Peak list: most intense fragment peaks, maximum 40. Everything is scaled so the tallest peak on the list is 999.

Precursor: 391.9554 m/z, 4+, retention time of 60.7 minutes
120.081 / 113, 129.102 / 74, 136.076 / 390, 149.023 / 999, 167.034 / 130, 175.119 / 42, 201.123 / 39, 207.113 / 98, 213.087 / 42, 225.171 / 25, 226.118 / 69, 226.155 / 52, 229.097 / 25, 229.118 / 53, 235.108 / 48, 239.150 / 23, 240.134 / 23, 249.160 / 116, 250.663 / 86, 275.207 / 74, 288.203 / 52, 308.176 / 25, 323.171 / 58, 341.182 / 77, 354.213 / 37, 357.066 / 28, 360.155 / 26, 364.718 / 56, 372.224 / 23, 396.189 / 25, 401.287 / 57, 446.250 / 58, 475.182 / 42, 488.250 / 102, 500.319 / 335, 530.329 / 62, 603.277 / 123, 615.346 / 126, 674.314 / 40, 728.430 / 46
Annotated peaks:
| m/z | ion |
|---|---|
| 275.21 | y2 |
| 500.32 | y4 |
| 250.66 | y4²⁺ |
| 615.35 | y5 |
| 308.18 | y5²⁺ |
| 728.43 | y6 |
| 364.72 | y6²⁺ |
| 446.25 | y7²⁺ |
| 226.16 | b2 |
| 341.18 | b3 |
| 488.25 | b4 |
| 603.28 | b5 |
| 674.31 | b6 |
| 129.10 | y1-H2O |
| 323.17 | b3-H2O |
| 201.12 | internal-ID-CO |
| 207.11 | internal-AY-CO |
| 213.09 | internal-PD |
| 226.12 | internal-PQ |
| 229.12 | internal-ID |
| 235.11 | internal-AY |
| 354.21 | internal-PQK |
| 360.16 | internal-PDF |
| 475.18 | internal-PDFD |
| 120.08 | imm(F) |
| 136.08 | imm(Y) |
Likeliest peptide: KPDFDAYIDPQKK
Conf.: 99%
Other contenders: none in contention
Mass error: -0.5 ppm | Share of listed intensity explained: 58% | Backbone bonds with an ion: 9 of 12 | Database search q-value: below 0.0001 | Neutral mass: 1563.792 Da | Order taken from the database: K1-P2, P10-Q11

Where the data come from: The material is from Chlamydomonas reinhardtii. Soluble mating secretome separated by SDS-PAGE, gel slices in-gel digested with trypsin; nanoUPLC C18 reversed-phase, 3-35% acetonitrile gradient, Orbitrap Fusion DDA; Mascot search. Digested with trypsin. The mass spectrometer was Orbitrap Fusion.